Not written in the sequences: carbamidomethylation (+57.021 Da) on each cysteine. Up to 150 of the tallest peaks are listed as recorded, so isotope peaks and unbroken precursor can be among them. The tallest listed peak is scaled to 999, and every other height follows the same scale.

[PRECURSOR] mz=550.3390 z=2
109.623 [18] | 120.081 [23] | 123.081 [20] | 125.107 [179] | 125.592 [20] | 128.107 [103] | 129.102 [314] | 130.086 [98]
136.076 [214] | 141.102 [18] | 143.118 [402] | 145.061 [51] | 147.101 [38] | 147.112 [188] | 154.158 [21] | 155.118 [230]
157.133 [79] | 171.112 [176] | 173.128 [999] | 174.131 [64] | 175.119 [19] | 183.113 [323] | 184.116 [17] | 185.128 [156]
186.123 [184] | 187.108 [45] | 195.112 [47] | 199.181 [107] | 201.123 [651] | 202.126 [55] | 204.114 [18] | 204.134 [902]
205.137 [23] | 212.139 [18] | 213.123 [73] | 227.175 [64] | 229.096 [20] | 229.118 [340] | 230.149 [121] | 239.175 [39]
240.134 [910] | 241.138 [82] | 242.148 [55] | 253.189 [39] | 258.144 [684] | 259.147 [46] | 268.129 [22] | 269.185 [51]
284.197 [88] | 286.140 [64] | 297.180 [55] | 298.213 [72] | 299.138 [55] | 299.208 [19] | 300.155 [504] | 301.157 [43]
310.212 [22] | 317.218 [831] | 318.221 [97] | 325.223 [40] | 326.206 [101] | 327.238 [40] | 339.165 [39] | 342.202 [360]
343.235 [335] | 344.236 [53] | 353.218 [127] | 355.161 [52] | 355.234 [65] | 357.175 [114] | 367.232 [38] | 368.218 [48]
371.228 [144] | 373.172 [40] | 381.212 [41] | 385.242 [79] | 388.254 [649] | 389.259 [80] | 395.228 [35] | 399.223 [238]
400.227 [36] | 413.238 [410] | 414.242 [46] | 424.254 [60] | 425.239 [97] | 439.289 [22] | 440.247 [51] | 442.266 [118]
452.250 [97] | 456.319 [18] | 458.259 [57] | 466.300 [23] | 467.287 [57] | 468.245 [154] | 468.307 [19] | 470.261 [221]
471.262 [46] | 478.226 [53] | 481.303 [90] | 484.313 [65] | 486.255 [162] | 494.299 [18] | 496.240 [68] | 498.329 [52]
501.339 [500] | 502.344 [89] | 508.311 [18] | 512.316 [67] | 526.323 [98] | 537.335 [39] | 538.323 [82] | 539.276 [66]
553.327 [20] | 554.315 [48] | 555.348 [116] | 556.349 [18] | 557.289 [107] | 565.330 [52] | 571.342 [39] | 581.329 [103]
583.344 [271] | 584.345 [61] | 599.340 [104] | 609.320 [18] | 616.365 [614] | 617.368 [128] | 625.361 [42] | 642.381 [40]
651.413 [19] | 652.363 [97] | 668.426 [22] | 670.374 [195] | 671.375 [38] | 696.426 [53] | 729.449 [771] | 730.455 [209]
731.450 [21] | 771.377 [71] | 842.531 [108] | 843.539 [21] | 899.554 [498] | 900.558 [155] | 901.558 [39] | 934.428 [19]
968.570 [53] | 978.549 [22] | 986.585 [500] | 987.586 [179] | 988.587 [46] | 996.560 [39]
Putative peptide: LSGLLDLALGK (very high)
Chemical formula: C50H90N12O15
Mass error: -1.3 ppm
Protein match: Alpha-amylase 1A (AMY1A, P0DUB6)
Taxon: Homo sapiens
Measured neutral mass: 1098.663 Da
Order taken from the database: none
What each peak is:
y(1)-H2O: 129.102
y(1)-NH3: 130.086
int GL-CO: 143.118
int SG: 145.061
y(1): 147.112
int LA-CO: 157.133
int GL: 171.112
a(2): 173.128
a(2) isotope: 174.131
b(2)-H2O: 183.113
b(2)-H2O isotope: 184.116
int LA: 185.128
y(2)-H2O: 186.123
y(2)-NH3: 187.108
int LL-CO: 199.181
b(2): 201.123
b(2) isotope: 202.126
y(2): 204.134
y(2) isotope: 205.137
int LL: 227.175
int LD: 229.118
a(3): 230.149
b(3)-H2O: 240.134
b(3)-H2O isotope: 241.138
int ALG: 242.148
b(3): 258.144
b(3) isotope: 259.147
int GLL: 284.197
int LAL: 298.213
y(3)-H2O: 299.208
int DLA: 300.155
int DLA isotope: 301.157
y(3): 317.218
y(3) isotope: 318.221
int LLD: 342.202
a(4): 343.235
a(4) isotope: 344.236
b(4)-H2O: 353.218
int LALG: 355.234
b(4): 371.228
y(4): 388.254
y(4) isotope: 389.259
int GLLD: 399.223
int GLLD isotope: 400.227
int LDLA: 413.238
int LDLA isotope: 414.242
a(5): 456.319
b(5)-H2O: 466.300
b(5): 484.313
y(5): 501.339
y(5) isotope: 502.344
a(6): 571.342
b(6)-H2O: 581.329
b(6): 599.340
y(6): 616.365
y(6) isotope: 617.368
y(7): 729.449
y(7) isotope: 730.455
y(8): 842.531
y(8) isotope: 843.539
y(9): 899.554
y(9) isotope: 900.558
y(9) 2nd isotope: 901.558
y(10)-H2O: 968.570
y(10): 986.585
y(10) isotope: 987.586
y(10) 2nd isotope: 988.587

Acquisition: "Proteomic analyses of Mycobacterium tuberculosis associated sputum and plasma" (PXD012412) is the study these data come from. Species in the dataset: Mycobacterium tuberculosis and Homo sapiens. Proteins digested by filter-aided sample preparation (FASP) with trypsin; shotgun LC-MS/MS on an Ultimate 3000 nano-LC coupled to a Q Exactive mass spectrometer, data-dependent acquisition. Sample details: extract: FASP tryptic digest. Proteins were digested with trypsin. Acquisition details: instrument Q Exactive, fragmentation HCD.